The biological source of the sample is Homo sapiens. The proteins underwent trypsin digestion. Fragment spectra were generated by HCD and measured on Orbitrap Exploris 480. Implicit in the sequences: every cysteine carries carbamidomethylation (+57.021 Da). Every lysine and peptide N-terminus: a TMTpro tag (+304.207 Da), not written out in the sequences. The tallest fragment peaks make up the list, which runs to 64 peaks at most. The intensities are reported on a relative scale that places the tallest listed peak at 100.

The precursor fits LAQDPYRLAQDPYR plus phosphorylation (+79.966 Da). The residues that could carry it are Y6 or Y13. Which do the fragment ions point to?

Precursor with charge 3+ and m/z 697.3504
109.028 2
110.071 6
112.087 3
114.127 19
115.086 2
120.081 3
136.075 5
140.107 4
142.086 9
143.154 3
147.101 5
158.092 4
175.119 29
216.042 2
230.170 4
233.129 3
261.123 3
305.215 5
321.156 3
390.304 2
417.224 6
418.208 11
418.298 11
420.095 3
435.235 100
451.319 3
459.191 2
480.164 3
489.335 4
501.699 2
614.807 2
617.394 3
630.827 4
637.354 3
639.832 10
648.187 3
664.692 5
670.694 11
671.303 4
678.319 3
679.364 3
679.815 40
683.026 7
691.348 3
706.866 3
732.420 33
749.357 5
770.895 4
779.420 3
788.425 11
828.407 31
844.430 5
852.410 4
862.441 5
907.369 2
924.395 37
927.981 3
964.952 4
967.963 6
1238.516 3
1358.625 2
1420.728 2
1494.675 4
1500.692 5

The location is Y6: LAQDPY(ph)RLAQDPYR. y(3) at 435.235, y(6) at 749.357 and b(11)(2+) at 828.407 can be matched with the modification on Y6, but not with it on Y13.

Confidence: very strong, 99%
Peak assignments:
112.087 → Imm-R-17
136.075 → Imm-Y
158.092 → y(1)-17
175.119 → y(1)
216.042 → Imm-Y(ph)
233.129 → int PY-28
261.123 → int PY
305.215 → cleaved tag
321.156 → y(2)-17
390.304 → a(1)
417.224 → y(3)-18
418.208 → y(3)-17
418.298 → b(1)
435.235 → y(3)
489.335 → b(2)
614.807 → b(7)(2+)
617.394 → b(3)
664.692 → precursor-98(3+)
671.303 → y(10)-17(2+)
678.319 → y(5)
679.815 → y(10)(2+)
691.348 → precursor-18(3+)
706.866 → b(9)(2+)
732.420 → b(4)
749.357 → y(6)
770.895 → b(10)(2+)
828.407 → b(11)(2+)
844.430 → y(7)-18
862.441 → y(7)
1358.625 → y(10)